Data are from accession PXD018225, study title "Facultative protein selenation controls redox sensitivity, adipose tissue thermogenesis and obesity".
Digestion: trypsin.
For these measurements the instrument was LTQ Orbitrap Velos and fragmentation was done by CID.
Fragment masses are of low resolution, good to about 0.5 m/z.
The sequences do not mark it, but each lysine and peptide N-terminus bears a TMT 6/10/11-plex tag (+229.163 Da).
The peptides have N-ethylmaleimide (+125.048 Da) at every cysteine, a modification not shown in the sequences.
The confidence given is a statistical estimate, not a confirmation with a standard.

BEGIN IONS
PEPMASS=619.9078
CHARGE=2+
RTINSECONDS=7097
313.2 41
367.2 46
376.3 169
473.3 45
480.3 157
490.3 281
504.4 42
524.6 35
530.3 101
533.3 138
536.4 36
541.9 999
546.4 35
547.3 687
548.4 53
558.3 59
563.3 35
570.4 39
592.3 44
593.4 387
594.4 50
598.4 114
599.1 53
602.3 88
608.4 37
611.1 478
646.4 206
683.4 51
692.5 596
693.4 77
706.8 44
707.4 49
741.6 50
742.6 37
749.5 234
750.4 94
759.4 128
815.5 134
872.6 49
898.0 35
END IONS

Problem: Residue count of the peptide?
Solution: 7 residues long.

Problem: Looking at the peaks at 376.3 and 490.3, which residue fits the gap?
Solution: Observed difference: 114.0. Matching residue: asparagine (N). Residue mass: 114.0.

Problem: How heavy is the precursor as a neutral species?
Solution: It is 1237.801 Da, since (m/z − 1.00728) × 2 gives that value.

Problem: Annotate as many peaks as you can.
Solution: b1 = 367.2, y1 = 376.3, y2-17 = 473.3, b2 = 480.3, y2 = 490.3, y3-17 = 530.3, y3 = 547.3, y3+i = 548.4, b3 = 593.4, b3+i = 594.4, p-18^2 = 611.1, y4 = 646.4, b4 = 692.5, b4+i = 693.4, b5 = 749.5, b5+i = 750.4, y5 = 759.4, y6 = 872.6

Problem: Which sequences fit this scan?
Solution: HILVGNK, probability 0.99